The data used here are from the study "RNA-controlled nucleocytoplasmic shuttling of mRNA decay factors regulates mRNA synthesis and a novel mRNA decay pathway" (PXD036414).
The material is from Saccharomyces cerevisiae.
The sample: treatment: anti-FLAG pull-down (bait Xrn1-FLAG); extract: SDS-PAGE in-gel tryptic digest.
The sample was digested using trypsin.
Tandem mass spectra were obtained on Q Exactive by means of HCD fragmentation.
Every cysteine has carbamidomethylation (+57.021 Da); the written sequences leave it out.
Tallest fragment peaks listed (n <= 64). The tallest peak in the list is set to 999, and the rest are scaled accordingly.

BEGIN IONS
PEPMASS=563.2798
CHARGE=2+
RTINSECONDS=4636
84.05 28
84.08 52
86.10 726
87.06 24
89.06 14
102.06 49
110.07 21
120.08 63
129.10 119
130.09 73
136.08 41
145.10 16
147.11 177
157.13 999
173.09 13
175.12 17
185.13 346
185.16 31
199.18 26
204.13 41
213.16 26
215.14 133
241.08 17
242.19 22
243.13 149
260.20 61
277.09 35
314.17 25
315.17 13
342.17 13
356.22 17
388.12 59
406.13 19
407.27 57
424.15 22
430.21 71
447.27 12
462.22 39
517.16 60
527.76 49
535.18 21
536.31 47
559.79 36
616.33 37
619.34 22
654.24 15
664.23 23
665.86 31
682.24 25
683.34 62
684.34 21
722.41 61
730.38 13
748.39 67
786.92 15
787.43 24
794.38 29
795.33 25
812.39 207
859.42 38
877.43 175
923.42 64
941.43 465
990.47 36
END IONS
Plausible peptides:
#1 ALEEM(ox)EFIK (secure, 99%)
Chemical formula: C50H80N10O17S; Calculated mass: 1124.5424 Da; Error: +2.4 ppm; Backbone bonds with an ion: 8 of 8; From protein: RNA polymerase-associated protein CTR9 (CTR9, P89105); Residues: 488-496; Neutral mass: 1124.545 Da; Order taken from the database: none
Fragment ions:
147.11	y1 +K
260.20	y2 +I
407.27	y3 +F
536.31	y4 +E
683.34	y5 +M(ox)
342.17	y5^2
812.39	y6 +E
941.43	y7 +E
527.76	y8^2 +L
185.13	b2 +AL
314.17	b3 +E
129.10	y1-H2O
130.09	y1-NH3
242.19	y2-H2O
619.34	y5-CH4SO
748.39	y6-CH4SO
794.38	y6-H2O
877.43	y7-CH4SO
923.42	y7-H2O
462.22	y7-H2O^2
157.13	a2
215.14	internal LE-CO
243.13	internal LE
277.09	internal EM(ox)
388.12	internal EEM(ox)-H2O
406.13	internal EEM(ox)
424.15	internal M(ox)EF
84.05	Imm-E-H2O
84.08	Imm-K-NH3
86.10	Imm-L/I
102.06	Imm-E
120.08	Imm-F